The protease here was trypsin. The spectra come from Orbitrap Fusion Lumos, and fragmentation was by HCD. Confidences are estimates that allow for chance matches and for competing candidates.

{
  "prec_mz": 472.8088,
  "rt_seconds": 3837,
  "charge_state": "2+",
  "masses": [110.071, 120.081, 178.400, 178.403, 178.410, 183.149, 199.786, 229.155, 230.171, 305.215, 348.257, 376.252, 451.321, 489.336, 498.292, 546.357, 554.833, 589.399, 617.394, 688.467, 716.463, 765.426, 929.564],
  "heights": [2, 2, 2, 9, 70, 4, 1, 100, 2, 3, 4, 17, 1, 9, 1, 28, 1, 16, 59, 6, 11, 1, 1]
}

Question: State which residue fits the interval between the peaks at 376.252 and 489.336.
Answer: The step is 113.084; leucine or isoleucine (L/I) has residue mass 113.084 and matches it.

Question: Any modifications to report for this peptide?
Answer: Yes, the peptide is modified: a TMTpro tag on the N-terminus.

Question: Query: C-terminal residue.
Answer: L/I, that is, leucine or isoleucine.

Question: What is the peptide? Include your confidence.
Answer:
1. [+304.2071]-AIGAVPL (prob. 0.95)

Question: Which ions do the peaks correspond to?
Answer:
mz,ion
229.155,y2
376.252,b1
489.336,b2
546.357,b3
617.394,b4
716.463,b5
348.257,a1
589.399,a4
688.467,a5
305.215,intact tag